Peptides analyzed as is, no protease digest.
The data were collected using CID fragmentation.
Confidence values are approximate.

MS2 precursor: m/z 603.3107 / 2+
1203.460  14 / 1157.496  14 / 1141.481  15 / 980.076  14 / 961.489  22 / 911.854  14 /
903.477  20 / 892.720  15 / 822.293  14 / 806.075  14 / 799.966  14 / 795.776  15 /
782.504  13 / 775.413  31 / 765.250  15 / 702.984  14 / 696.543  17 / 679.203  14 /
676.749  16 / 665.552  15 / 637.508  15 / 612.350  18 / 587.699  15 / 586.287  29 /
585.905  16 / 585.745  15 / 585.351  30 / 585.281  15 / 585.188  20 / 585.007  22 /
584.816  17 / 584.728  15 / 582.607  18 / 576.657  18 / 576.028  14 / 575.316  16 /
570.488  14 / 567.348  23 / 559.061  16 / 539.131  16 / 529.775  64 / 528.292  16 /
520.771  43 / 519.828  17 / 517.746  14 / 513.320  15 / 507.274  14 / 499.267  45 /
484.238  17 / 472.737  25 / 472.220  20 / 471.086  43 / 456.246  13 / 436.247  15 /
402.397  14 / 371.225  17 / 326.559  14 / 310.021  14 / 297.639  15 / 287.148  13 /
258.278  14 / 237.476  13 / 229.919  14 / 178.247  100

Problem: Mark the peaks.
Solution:
529.775	y8^2
499.267	y4
520.771	b8^2
775.413	y6
961.489	y7
903.477	b7
612.350	y5

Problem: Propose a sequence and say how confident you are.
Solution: FPWYLPVHF
Probability correct: 0.99

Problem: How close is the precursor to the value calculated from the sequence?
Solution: The theoretical m/z is 603.3108, which gives an error of -0.1 ppm.

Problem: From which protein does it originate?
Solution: Endoplasmic reticulum metallopeptidase 1 (ERMP1, Q7Z2K6), residues 746 to 754.